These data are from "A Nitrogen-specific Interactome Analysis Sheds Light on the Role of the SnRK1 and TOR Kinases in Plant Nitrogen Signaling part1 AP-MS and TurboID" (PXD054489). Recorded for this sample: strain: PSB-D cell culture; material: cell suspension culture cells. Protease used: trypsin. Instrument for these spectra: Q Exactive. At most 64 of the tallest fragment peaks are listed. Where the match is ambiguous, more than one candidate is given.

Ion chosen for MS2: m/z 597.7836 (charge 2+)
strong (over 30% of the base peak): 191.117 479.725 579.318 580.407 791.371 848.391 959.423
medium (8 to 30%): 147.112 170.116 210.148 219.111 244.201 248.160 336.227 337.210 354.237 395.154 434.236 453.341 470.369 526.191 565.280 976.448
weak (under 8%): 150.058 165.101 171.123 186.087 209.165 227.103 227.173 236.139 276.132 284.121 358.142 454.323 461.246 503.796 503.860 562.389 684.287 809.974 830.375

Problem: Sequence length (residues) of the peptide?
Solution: Residue count: 10.

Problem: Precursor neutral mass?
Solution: 1193.553 Da, obtained as 2 × (m/z − 1.00728).

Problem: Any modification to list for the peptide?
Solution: No, none.

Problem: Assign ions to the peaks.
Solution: y1 +K at 147.112, y2 +T at 248.160, y3 +W at 434.236, y4 +M at 565.280, y6 +PE at 791.371, y7 +G at 848.391, y8 +Q at 976.448, b2 +AF at 219.111, y7-H2O at 830.375, y8-NH3 at 959.423, y8-H2O^2 at 479.725, a2 at 191.117, internal QG at 186.087, internal PE at 227.103, internal FQ at 276.132, internal GPE at 284.121, internal PEM at 358.142

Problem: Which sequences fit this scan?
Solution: AFQGPEMWTK
Match probability: 99%

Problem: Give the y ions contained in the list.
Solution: y1, y2, y3, y4, y6, y7 and y8.

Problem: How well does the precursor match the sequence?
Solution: A theoretical m/z of 597.7842 puts the error at -1.1 ppm.

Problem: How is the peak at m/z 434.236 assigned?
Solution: The m/z 434.236 peak is y3, meaning the last 3 residues (WTK), charge 1+.

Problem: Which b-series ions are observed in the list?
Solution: b2.